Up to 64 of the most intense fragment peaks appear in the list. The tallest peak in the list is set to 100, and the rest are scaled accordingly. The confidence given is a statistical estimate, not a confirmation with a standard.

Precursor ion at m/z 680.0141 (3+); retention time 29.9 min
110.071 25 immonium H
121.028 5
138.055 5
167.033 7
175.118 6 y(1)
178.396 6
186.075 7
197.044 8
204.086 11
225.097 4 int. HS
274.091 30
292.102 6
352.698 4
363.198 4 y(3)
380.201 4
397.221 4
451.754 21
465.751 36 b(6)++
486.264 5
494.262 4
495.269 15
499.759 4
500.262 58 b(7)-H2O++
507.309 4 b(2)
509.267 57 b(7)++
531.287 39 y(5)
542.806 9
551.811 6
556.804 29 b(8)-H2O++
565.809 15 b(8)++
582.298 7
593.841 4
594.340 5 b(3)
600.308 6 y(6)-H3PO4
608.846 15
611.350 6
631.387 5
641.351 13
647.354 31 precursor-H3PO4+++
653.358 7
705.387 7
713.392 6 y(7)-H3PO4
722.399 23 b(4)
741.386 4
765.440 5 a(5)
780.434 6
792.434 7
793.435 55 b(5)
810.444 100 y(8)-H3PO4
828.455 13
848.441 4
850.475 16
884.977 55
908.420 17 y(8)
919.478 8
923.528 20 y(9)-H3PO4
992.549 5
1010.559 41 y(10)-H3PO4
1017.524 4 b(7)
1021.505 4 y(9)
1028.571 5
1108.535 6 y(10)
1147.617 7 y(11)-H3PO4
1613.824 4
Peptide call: (tmtpro)-TTSQAHSLPLS(ph)PASTR
Est. probability: 0.99
Modified residues: a TMTpro tag on the N-terminus and phosphorylation on S11 | Bond coverage: 10 of 15 | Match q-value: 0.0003 | Protein: Nuclear factor NF-kappa-B p105 subunit (NFKB1, P19838) | Observed mass: 2037.020 Da | Residues whose order the peaks leave open: T1-T2, P9-S11, P12-A13, S14-T15

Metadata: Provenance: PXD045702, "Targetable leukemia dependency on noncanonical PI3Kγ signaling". Species: Homo sapiens. Conditions of this sample: extract: phosphopeptide enrichment (Fe-NTA). Digested with trypsin. MS2 spectra: HCD, acquired on Orbitrap Fusion Lumos.